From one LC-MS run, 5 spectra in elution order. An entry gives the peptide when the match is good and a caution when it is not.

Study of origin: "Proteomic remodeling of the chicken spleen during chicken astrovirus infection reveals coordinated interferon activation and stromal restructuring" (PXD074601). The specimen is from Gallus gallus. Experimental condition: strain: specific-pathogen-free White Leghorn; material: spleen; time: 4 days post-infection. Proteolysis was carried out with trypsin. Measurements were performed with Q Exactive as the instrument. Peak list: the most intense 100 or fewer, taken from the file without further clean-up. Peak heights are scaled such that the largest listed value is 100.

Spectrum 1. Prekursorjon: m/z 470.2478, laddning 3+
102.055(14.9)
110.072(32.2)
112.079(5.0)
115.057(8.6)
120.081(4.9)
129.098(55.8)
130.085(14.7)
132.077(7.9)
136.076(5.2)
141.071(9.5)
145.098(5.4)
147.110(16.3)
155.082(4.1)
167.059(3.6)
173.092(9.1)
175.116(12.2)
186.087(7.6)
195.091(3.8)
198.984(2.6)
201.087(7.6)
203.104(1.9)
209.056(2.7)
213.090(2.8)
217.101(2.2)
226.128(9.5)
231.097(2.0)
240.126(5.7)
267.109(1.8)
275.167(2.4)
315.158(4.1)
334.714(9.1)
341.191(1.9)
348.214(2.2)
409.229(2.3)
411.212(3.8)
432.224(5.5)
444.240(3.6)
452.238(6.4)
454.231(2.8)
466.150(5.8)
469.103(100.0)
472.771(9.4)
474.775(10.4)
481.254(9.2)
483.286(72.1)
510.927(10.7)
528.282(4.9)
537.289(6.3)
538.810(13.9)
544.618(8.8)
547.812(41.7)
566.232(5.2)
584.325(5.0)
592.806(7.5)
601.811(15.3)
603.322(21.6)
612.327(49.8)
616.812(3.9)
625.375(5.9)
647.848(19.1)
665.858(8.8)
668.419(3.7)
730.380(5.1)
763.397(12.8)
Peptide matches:
- GGAEEPSRPKPQR - 95%
Modifications: none
Peaks accounted for: 483.286 (y8++); 612.327 (y10++); 547.812 (y9++); 603.322 (y10-H2O++); 647.848 (y11++); 102.055 (immonium E); 175.116 (y1); 474.775 (y8-NH3++); 186.087 (b3); 625.375 (y5); 341.191 (int PSR)

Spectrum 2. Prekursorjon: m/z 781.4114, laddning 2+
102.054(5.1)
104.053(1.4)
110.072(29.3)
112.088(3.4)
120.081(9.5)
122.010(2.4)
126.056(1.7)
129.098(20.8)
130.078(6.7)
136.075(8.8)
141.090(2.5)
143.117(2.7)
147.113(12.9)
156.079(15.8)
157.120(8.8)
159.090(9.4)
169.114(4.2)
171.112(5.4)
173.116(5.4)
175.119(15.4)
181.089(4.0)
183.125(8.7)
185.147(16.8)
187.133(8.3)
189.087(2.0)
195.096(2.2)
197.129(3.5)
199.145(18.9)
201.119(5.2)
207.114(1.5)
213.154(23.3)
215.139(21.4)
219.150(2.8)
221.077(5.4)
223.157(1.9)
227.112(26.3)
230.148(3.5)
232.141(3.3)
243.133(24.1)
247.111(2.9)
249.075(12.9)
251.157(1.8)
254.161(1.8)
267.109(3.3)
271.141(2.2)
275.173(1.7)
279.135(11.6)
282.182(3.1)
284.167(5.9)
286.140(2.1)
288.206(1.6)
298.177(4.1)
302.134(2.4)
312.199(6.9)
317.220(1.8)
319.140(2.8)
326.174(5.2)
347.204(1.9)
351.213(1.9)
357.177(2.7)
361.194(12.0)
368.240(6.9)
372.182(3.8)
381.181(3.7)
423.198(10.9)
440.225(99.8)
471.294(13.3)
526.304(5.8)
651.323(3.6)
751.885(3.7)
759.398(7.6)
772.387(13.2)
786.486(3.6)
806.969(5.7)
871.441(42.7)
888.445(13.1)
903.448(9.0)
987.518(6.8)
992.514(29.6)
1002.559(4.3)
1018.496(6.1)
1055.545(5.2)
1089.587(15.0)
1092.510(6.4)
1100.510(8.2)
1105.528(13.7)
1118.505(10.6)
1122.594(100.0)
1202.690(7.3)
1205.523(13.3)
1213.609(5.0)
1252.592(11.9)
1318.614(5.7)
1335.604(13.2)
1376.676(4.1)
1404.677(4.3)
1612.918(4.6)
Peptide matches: unknown

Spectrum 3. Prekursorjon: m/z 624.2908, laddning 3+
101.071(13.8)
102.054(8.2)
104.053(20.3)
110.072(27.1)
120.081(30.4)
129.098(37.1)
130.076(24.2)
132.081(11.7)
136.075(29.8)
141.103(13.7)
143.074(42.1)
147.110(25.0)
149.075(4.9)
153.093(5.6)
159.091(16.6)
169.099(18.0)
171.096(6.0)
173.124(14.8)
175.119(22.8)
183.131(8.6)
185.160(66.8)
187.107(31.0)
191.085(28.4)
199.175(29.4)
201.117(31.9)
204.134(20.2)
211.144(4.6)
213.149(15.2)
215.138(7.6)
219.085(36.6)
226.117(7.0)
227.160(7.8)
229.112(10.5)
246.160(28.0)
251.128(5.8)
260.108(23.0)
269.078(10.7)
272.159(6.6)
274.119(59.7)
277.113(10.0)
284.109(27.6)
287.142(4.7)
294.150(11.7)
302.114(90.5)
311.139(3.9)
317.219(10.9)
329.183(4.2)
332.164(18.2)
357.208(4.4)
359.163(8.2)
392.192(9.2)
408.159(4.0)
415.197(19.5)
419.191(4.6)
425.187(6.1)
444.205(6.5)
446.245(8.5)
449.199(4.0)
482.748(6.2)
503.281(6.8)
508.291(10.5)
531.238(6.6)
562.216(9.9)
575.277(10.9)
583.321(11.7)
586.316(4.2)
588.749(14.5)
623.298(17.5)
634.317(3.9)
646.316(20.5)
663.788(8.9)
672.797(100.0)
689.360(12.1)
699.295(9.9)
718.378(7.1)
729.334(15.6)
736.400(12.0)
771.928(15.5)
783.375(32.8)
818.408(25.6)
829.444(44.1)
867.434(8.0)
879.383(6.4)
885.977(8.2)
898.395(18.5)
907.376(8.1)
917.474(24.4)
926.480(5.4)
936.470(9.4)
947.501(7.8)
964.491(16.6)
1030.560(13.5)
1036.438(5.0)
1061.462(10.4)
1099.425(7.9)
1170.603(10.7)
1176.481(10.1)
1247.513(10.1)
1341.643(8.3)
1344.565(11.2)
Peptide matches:
- SQRPC(+45.99)TSTPMIDSFVR - 50%
Peaks accounted for: 120.081 (immonium F); 175.119 (y1); 104.053 (immonium M); 964.491 (y8); 101.071 (immonium Q); 736.400 (y6); 508.291 (y4); 907.376 (b8); 867.434 (y7); 718.378 (y6-H2O); 879.383 (a8); 482.748 (y8++)

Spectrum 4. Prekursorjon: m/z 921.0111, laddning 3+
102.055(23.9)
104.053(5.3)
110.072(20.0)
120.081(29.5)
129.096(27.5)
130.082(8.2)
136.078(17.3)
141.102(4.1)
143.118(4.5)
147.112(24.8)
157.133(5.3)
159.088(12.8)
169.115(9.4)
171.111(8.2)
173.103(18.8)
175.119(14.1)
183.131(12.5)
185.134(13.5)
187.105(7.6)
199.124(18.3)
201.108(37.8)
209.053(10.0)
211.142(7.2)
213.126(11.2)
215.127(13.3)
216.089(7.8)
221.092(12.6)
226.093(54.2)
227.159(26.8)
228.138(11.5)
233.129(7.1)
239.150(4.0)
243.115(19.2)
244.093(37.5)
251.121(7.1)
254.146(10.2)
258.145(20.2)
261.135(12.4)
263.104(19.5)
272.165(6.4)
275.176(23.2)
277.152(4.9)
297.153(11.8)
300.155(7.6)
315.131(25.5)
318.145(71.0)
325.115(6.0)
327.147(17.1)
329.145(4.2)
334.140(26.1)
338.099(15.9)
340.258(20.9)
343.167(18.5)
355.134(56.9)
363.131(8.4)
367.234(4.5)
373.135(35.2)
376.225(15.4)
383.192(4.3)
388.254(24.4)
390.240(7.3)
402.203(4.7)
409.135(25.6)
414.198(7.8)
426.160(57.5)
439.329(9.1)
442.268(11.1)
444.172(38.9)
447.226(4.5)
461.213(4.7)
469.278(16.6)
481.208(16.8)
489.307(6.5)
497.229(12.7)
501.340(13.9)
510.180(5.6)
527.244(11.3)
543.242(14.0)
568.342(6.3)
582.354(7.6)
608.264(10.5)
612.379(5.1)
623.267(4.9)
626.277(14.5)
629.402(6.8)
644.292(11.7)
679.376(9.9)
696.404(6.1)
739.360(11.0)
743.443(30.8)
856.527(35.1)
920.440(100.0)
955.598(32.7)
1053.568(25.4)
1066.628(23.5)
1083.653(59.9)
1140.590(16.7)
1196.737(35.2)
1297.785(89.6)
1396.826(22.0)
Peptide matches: no peptide assigned

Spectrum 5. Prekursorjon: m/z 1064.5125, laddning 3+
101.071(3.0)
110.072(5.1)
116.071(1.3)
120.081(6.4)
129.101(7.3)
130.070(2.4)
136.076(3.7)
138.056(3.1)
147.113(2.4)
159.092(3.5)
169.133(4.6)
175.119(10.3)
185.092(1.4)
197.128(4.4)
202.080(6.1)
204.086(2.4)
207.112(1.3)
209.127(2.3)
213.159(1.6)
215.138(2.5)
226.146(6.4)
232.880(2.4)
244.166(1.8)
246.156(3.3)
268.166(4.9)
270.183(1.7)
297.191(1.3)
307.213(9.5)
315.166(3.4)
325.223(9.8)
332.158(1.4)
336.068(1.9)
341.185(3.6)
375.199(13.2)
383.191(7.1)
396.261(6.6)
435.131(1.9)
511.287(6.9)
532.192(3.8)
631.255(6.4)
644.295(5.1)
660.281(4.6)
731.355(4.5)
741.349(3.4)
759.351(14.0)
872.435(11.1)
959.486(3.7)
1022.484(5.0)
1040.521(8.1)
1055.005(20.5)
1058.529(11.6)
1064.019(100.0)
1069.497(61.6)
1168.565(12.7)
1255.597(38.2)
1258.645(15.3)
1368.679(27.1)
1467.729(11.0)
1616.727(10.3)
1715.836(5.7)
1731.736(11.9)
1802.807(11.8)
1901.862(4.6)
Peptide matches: no reliable match